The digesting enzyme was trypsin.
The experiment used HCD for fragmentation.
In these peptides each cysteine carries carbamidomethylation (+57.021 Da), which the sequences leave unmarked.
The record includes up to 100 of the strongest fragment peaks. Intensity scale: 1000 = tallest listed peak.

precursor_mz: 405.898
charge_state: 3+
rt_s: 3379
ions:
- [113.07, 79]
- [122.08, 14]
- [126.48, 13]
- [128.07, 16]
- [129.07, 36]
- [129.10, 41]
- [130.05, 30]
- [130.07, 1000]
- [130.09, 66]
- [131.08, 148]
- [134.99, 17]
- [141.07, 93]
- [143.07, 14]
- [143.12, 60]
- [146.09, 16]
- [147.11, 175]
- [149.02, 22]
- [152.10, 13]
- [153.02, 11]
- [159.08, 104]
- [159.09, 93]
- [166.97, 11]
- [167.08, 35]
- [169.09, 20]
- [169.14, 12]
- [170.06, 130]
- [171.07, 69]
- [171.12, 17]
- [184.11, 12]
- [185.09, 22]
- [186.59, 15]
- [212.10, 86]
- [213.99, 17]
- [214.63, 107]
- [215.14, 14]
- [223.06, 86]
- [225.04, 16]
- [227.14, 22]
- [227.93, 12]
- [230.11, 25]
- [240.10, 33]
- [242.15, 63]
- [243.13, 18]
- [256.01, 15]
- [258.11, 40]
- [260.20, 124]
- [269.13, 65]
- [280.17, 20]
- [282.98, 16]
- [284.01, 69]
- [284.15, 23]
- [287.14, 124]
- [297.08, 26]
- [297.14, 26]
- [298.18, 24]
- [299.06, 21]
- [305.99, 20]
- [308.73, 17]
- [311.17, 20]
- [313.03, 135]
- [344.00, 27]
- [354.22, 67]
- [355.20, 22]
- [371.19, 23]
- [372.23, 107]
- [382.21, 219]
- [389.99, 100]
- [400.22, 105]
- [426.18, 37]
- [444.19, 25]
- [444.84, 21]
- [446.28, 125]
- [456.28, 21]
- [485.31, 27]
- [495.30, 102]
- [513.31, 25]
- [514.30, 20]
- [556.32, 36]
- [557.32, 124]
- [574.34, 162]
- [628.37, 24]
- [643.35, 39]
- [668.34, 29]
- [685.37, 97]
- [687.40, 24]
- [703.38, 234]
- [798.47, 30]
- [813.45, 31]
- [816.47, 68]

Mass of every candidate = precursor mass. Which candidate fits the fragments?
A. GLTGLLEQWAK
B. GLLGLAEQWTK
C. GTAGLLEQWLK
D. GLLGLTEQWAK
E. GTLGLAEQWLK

Answer: C, GTAGLLEQWLK.

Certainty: secure, 99%
Marked peaks:
* 147.11 = y(1)
* 260.20 = y(2)
* 446.28 = y(3)
* 574.34 = y(4)
* 703.38 = y(5)
* 816.47 = y(6)
* 159.08 = b(2)
* 230.11 = b(3)
* 287.14 = b(4)
* 400.22 = b(5)
* 513.31 = b(6)
* 129.10 = y(1)-H2O
* 130.09 = y(1)-NH3
* 557.32 = y(4)-NH3
* 685.37 = y(5)-H2O
* 456.28 = y(7)-H2O++
* 141.07 = b(2)-H2O
* 212.10 = b(3)-H2O
* 269.13 = b(4)-H2O
* 382.21 = b(5)-H2O
* 495.30 = b(6)-H2O
* 131.08 = a(2)
* 372.23 = a(5)
* 485.31 = a(6)
* 129.07 = internal AG
* 143.12 = internal GL-CO
* 171.12 = internal GL
* 240.10 = internal EQ-H2O
* 242.15 = internal AGL
* 243.13 = internal LE
* 258.11 = internal EQ
* 371.19 = internal LEQ
* 426.18 = internal EQW-H2O
* 444.19 = internal EQW
* 159.09 = immonium W